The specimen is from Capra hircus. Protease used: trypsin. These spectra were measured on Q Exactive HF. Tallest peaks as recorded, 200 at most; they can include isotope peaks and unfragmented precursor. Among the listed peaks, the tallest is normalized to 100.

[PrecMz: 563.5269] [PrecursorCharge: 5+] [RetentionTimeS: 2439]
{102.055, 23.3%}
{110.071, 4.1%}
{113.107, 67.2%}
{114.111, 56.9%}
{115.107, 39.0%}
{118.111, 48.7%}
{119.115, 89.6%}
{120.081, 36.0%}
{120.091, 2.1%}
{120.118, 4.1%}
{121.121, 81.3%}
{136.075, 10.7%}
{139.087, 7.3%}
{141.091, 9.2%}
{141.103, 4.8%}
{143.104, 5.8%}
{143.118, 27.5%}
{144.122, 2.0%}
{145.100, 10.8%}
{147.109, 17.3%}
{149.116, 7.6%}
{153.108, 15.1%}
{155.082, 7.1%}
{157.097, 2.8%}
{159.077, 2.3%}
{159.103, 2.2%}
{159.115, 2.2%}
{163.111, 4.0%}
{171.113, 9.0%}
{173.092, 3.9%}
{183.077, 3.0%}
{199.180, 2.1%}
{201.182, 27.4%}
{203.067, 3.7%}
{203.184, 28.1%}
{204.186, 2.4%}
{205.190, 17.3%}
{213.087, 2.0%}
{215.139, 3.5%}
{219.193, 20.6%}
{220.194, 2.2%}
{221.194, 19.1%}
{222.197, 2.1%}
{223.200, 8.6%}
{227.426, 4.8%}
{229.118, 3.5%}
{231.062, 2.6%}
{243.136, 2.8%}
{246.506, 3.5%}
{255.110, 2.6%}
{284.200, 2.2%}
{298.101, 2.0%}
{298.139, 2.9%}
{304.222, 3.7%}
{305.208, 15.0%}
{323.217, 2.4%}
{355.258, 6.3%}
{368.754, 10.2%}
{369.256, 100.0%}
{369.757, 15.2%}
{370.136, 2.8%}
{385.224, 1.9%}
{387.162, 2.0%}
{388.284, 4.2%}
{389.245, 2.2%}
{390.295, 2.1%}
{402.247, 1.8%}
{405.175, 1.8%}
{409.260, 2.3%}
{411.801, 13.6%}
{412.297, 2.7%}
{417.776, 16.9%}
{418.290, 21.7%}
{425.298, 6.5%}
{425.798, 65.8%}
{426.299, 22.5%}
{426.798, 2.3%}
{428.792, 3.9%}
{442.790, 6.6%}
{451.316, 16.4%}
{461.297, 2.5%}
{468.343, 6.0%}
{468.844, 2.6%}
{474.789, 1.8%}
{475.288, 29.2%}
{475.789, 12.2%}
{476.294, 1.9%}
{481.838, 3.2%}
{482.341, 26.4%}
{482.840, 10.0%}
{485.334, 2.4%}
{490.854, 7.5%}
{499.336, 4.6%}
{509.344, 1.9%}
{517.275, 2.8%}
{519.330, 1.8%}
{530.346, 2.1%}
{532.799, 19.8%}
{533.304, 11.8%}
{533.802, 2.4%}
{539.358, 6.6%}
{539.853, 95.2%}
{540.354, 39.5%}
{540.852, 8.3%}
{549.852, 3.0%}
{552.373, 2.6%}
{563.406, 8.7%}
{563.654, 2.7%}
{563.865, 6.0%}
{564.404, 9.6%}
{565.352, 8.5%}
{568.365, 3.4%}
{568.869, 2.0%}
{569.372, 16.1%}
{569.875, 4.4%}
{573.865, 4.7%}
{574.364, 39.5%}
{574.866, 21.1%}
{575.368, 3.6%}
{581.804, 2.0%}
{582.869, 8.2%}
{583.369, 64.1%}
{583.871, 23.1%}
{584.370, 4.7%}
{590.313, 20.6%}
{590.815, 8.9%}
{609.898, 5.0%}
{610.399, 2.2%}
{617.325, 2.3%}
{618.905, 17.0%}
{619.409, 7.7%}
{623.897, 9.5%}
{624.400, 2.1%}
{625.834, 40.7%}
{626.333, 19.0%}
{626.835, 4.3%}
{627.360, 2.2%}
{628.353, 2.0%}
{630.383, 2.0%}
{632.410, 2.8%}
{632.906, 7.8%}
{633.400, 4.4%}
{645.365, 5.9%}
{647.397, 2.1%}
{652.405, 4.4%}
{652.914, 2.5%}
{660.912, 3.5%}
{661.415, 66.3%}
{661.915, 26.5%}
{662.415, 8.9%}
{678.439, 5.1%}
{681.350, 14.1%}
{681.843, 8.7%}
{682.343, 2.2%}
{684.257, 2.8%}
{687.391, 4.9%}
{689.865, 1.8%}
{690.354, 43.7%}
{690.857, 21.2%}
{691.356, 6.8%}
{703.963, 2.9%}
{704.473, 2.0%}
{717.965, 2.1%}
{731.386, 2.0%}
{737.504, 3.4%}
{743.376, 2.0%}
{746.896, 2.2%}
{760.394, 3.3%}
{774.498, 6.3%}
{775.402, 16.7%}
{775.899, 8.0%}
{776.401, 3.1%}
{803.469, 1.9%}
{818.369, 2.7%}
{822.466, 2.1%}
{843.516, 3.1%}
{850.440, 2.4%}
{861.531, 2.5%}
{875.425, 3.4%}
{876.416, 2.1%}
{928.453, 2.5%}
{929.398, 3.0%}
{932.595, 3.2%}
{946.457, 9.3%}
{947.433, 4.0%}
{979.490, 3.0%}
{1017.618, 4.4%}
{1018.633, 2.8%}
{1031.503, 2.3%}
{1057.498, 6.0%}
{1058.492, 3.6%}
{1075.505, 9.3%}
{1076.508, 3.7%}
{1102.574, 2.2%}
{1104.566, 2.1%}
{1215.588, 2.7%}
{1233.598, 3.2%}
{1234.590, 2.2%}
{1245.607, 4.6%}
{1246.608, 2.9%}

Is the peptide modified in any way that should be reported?
Yes, namely an iTRAQ 8-plex tag on the N-terminus, an iTRAQ 8-plex tag on K1 and an iTRAQ 8-plex tag on K17.

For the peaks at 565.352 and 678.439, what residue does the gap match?
A difference of 113.087 is observed; it matches leucine or isoleucine (L/I), residue mass 113.084.

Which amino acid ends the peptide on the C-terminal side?
Lysine, i.e. K.

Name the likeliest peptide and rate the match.
(+304.21)-K(+304.21)ILDSVGIEADDDRLNK(+304.21)
Confidence in the match: 99%

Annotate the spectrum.
102.06 Imm-E; 113.11 reporter ion; 114.11 reporter ion; 115.11 reporter ion; 118.11 reporter ion; 119.12 reporter ion; 120.12 reporter ion; 121.12 reporter ion; 143.12 internal GI-CO; 144.12 internal GI-CO+i; 157.10 internal VG; 171.11 internal GI; 229.12 internal LD; 231.06 internal DD; 305.21 tag ion; 369.26 b1(2+); 369.76 b1(2+)+i; 387.16 internal DDR; 409.26 y4-NH3(2+); 417.78 y4(2+); 425.80 b2(2+); 426.30 b2(2+)+i; 426.80 b2(2+)+2i; 451.32 y1; 475.29 y5(2+); 475.79 y5(2+)+i; 476.29 y5(2+)+2i; 482.34 b3(2+); 482.84 b3(2+)+i; 517.28 y11(3+); 532.80 y6(2+); 533.30 y6(2+)+i; 533.80 y6(2+)+2i; 539.85 b4(2+); 540.35 b4(2+)+i; 540.85 b4(2+)+2i; 565.35 y2; 574.36 b5-H2O(2+); 574.87 b5-H2O(2+)+i; 575.37 b5-H2O(2+)+2i; 581.80 y7-NH3(2+); 583.37 b5(2+); 583.87 b5(2+)+i; 584.37 b5(2+)+2i; 590.31 y7(2+); 590.82 y7(2+)+i; 617.33 y8-NH3(2+); 623.90 b6-H2O(2+); 624.40 b6-H2O(2+)+i; 625.83 y8(2+); 626.33 y8(2+)+i; 626.84 y8(2+)+2i; 632.91 b6(2+); 652.41 b7-H2O(2+); 661.42 b7(2+); 661.92 b7(2+)+i; 662.42 b7(2+)+2i; 678.44 y3; 681.35 y9-H2O(2+); 681.84 y9-NH3(2+); 682.34 y9-NH3(2+)+i; 690.35 y9(2+); 690.86 y9(2+)+i; 691.36 y9(2+)+2i; 717.97 b8(2+); 737.50 b1; 746.90 y10(2+); 775.40 y11(2+); 775.90 y11(2+)+i; 776.40 y11(2+)+2i